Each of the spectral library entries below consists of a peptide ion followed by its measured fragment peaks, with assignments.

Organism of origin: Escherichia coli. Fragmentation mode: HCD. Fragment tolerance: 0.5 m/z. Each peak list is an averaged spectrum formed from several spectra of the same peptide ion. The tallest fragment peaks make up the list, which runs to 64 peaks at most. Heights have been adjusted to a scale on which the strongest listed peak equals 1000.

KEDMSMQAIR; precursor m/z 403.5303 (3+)
739.3 (rel. 46)
705.4 (rel. 67) [y6]
704.3 (rel. 39) [b6-H2O]
688.4 (rel. 48)
675.4 (rel. 19)
619.3 (rel. 142)
618.4 (rel. 161) [y5]
616.3 (rel. 64)
601.4 (rel. 64)
591.2 (rel. 258) [b5]
583.3 (rel. 61)
573.3 (rel. 243) [b5-H2O]
563.2 (rel. 64)
556.2 (rel. 65)
555.3 (rel. 45)
532.3 (rel. 69)
515.2 (rel. 121)
504.2 (rel. 128) [b4]
497.2 (rel. 59)
488.3 (rel. 142) [y4 isotope]
487.3 (rel. 1000) [y4]
486.2 (rel. 55) [b4-H2O]
471.2 (rel. 122) [y4-NH3 isotope]
470.3 (rel. 752) [y4-NH3]
469.3 (rel. 171) [y4-H2O]
463.2 (rel. 35)
460.3 (rel. 99)
453.3 (rel. 39)
442.2 (rel. 214)
440.2 (rel. 14)
428.2 (rel. 89)
427.2 (rel. 39)
425.2 (rel. 121)
399.2 (rel. 62)
390.3 (rel. 30)
373.2 (rel. 222) [b3]
360.2 (rel. 101) [y3 isotope]
359.2 (rel. 964) [y3]
356.1 (rel. 90) [b3-NH3]
342.2 (rel. 97) [y3-NH3]
327.2 (rel. 108)
317.2 (rel. 58)
316.1 (rel. 48)
314.3 (rel. 41)
313.1 (rel. 43)
295.3 (rel. 72)
282.2 (rel. 49)
259.1 (rel. 109)
245.0 (rel. 74)
229.1 (rel. 63)
219.1 (rel. 87)
217.0 (rel. 59)
214.1 (rel. 16)
213.1 (rel. 62)
209.2 (rel. 53)
199.1 (rel. 43)
182.1 (rel. 114)
167.1 (rel. 20)
158.0 (rel. 250)
139.0 (rel. 120)
129.0 (rel. 541)
Conf.: very high

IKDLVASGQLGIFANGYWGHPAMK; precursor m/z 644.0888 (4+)
1232.5 (rel. 281)
1231.6 (rel. 261) [y11]
1161.5 (rel. 412) [y10 isotope]
1160.6 (rel. 486) [y10]
1103.7 (rel. 281)
1082.7 (rel. 302) [b11]
1047.6 (rel. 260) [y9 isotope]
1046.5 (rel. 558) [y9]
1045.5 (rel. 603)
1044.6 (rel. 986)
989.5 (rel. 279) [y8]
958.7 (rel. 270) [b18-H2O 2+ or y18-H2O 2+]
957.5 (rel. 243)
913.6 (rel. 295) [b9 isotope]
912.6 (rel. 826) [b9]
904.6 (rel. 355)
845.5 (rel. 352)
844.5 (rel. 599)
831.7 (rel. 406) [y15 2+]
827.5 (rel. 351) [y7 isotope]
826.4 (rel. 751) [y7]
805.4 (rel. 275)
775.2 (rel. 678) [y14 2+]
766.2 (rel. 233)
746.4 (rel. 759) [y13 2+]
745.4 (rel. 615)
727.4 (rel. 216) [b7]
706.4 (rel. 331)
690.0 (rel. 876) [y12 2+]
682.0 (rel. 279)
641.3 (rel. 262) [y6 isotope]
640.3 (rel. 716) [y6]
626.3 (rel. 610)
617.5 (rel. 307)
616.5 (rel. 815) [y17 3+ or y11 2+]
608.4 (rel. 255)
593.2 (rel. 230)
583.4 (rel. 265) [y5]
581.1 (rel. 460)
501.3 (rel. 223)
499.4 (rel. 239)
484.1 (rel. 264)
457.3 (rel. 241)
447.3 (rel. 368) [y4 isotope]
446.2 (rel. 1000) [y4]
385.1 (rel. 334)
376.3 (rel. 248)
357.2 (rel. 225) [b3]
344.2 (rel. 220)
330.2 (rel. 279)
318.2 (rel. 342)
312.1 (rel. 242)
273.0 (rel. 350)
260.1 (rel. 229) [y2-H2O]
251.1 (rel. 612)
243.2 (rel. 593)
229.0 (rel. 247)
215.1 (rel. 488)
201.1 (rel. 366)
186.1 (rel. 345)
159.0 (rel. 233) [W immonium]
143.1 (rel. 262)
136.1 (rel. 217) [Y immonium]
129.1 (rel. 491) [y1-H2O]
Conf.: very high